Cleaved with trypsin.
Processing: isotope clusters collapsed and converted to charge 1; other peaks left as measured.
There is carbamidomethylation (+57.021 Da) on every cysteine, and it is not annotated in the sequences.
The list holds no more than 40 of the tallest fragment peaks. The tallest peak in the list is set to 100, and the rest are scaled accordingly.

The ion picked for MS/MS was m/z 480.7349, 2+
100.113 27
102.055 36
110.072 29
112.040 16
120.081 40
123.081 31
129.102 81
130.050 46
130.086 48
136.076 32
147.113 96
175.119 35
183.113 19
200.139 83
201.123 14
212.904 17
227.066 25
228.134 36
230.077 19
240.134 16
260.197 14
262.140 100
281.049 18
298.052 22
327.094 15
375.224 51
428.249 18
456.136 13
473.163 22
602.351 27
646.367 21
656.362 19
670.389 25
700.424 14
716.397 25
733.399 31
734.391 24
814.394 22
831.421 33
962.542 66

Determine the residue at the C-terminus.
K, lysine.

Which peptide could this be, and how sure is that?
(+42.01)-SDNNLLDK, probable

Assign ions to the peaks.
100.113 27 ?
102.055 36 a1
110.072 29 ?
112.040 16 ?
120.081 40 ?
123.081 31 ?
129.102 81 y1-H2O
130.050 46 b1
130.086 48 y1-NH3
136.076 32 ?
147.113 96 y1
175.119 35 ?
183.113 19 ?
200.139 83 int NL-CO
201.123 14 ?
212.904 17 ?
227.066 25 b2-H2O
228.134 36 int NL
230.077 19 int DN
240.134 16 ?
260.197 14 ?
262.140 100 y2
281.049 18 ?
298.052 22 ?
327.094 15 ?
375.224 51 y3
428.249 18 ?
456.136 13 b4-NH3
473.163 22 b4
602.351 27 y5
646.367 21 ?
656.362 19 ?
670.389 25 ?
700.424 14 ?
716.397 25 y6
733.399 31 ?
734.391 24 ?
814.394 22 y7-NH3
831.421 33 y7
962.542 66 ?

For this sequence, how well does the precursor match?
-0.8 ppm, based on a calculated m/z of 480.7353.

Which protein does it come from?
TOM1-like protein 2 (LOC104236042, A0A1U7XEV1, Nicotiana sylvestris), residues 2 to 9 (not unique: other genes encoding it, 1).